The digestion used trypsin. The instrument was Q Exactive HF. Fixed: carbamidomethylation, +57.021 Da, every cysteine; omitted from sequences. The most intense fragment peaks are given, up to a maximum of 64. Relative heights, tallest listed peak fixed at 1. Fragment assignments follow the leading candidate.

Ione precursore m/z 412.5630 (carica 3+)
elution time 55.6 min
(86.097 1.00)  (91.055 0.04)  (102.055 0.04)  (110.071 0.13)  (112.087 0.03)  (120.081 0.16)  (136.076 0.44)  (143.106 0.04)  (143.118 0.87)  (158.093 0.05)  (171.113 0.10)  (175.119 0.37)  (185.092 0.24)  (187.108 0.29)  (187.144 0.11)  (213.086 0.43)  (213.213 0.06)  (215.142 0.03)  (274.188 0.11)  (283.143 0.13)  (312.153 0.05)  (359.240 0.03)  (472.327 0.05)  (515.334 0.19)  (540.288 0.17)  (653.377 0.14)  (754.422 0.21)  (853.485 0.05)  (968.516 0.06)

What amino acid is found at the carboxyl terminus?
The residue is arginine (R).

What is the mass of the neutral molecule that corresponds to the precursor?
Neutral mass = 3 × (m/z − 1.00728) = 1234.667 Da.

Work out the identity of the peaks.
y1 +R = 175.119; y2 +V = 274.188; y4 +EH = 540.288; y5 +L = 653.377; y6 +T = 754.422; y7 +V = 853.485; y8 +D = 968.516; b2 +GL = 171.113; y1-NH3 = 158.093; a2 = 143.118; int(PD-CO) = 185.092; int(PD) = 213.086; int(PDV) = 312.153; Imm-L/I = 86.097; Imm-E = 102.055; Imm-H = 110.071; Imm-R-NH3 = 112.087

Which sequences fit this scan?
GLPDVTLEHVR 0.99

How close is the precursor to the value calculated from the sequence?
Since the calculated m/z is 412.5629, the error works out to +0.1 ppm.

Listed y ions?
y1, y2, y4, y5, y6, y7 and y8.

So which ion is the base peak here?
m/z: 86.097 | Ion: Imm-L/I | Description: the immonium ion of leucine or isoleucine

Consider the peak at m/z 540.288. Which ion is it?
m/z 540.288 represents y4, namely the last 4 residues (EHVR), charge 1+.